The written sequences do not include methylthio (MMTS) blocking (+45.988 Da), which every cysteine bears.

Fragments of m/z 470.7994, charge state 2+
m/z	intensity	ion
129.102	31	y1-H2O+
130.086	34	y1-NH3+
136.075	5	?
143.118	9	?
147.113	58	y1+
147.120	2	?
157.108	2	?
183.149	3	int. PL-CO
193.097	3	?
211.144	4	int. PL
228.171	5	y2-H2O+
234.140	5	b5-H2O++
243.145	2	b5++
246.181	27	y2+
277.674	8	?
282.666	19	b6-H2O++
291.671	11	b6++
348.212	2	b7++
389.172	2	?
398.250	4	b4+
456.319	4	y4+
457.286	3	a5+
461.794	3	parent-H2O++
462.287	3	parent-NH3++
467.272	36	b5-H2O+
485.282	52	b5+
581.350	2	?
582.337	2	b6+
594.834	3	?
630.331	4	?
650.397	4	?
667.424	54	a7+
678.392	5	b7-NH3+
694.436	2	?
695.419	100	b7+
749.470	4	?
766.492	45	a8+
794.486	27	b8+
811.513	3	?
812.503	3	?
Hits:
1. RGAISPLVK - 99%
Mods: none | Formula: C42H77N13O11 | Protein match: RING-type E3 ubiquitin transferase (AXG93_2318s1000, A0A176VN66) | Taxon: Marchantia polymorpha | Precursor neutral mass: 939.584 Da

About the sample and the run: Taxon: Marchantia polymorpha. Peptides were generated by digestion with trypsin. Which instrument and fragmentation? Orbitrap Exploris 480 and HCD.